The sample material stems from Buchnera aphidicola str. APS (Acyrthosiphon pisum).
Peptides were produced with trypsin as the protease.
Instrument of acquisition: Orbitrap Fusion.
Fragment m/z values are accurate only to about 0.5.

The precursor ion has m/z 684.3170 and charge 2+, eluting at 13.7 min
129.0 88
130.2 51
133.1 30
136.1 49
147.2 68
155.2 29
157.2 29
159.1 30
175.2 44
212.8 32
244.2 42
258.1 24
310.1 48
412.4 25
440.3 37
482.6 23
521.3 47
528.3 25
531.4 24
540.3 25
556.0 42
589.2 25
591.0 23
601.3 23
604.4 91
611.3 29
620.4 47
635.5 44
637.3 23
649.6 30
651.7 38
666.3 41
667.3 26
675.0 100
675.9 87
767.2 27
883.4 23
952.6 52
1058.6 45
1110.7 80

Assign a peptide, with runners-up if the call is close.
{"C(+57.02)PGTEVREEYK": "99%"}

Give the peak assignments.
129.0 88 ?
130.2 51 ?
133.1 30 a1
136.1 49 Imm-Y
147.2 68 y1
155.2 29 ?
157.2 29 ?
159.1 30 ?
175.2 44 ?
212.8 32 ?
244.2 42 ?
258.1 24 b2
310.1 48 y2
412.4 25 y6^2
440.3 37 ?
482.6 23 ?
521.3 47 ?
528.3 25 ?
531.4 24 ?
540.3 25 ?
556.0 42 y9^2
589.2 25 ?
591.0 23 ?
601.3 23 ?
604.4 91 y10^2
611.3 29 b10^2
620.4 47 ?
635.5 44 ?
637.3 23 ?
649.6 30 ?
651.7 38 ?
666.3 41 ?
667.3 26 ?
675.0 100 ?
675.9 87 ?
767.2 27 ?
883.4 23 ?
952.6 52 y7
1058.6 45 b9
1110.7 80 y9

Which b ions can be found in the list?
b2, b9 and b10.

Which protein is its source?
Ketol-acid reductoisomerase (NADP(+)) (ilvC, P57655), residues 155 to 165.

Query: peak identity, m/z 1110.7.
Ion: y9. m/z: 1110.7. Corresponds to the last 9 residues (GTEVREEYK), charge 1+.